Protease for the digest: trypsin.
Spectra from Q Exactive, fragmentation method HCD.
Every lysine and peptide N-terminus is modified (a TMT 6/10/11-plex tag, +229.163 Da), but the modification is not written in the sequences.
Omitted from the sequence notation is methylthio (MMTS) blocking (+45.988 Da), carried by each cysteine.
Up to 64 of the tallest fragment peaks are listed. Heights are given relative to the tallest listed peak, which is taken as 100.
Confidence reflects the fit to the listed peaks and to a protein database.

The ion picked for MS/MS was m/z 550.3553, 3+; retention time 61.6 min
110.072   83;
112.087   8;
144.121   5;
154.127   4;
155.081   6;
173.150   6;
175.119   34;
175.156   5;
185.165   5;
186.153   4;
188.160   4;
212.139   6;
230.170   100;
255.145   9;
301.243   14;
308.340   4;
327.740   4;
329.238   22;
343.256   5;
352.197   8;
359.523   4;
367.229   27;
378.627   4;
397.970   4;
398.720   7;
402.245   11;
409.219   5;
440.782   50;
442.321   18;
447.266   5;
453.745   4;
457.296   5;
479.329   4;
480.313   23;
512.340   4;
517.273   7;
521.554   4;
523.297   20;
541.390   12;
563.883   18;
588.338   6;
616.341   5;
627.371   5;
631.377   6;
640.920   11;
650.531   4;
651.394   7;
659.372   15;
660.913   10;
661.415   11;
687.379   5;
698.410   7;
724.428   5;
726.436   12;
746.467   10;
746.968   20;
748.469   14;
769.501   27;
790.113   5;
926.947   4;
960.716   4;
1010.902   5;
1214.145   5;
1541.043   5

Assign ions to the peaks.
112.09 = imm R-NH3; 175.12 = y1; 230.17 = tag ion; 255.15 = y2-NH3; 301.24 = a1; 329.24 = b1; 352.20 = y3-NH3; 409.22 = y4-NH3; 440.78 = y6++; 442.32 = b2; 512.34 = int(KPG); 523.30 = y5; 541.39 = b3; 563.88 = b6++; 640.92 = b8++; 660.91 = y10++; 661.42 = y10++ isotope; 769.50 = b5

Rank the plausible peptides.
VLVLDKPGPPR
Match probability: 99%
Alternative assignments: n/a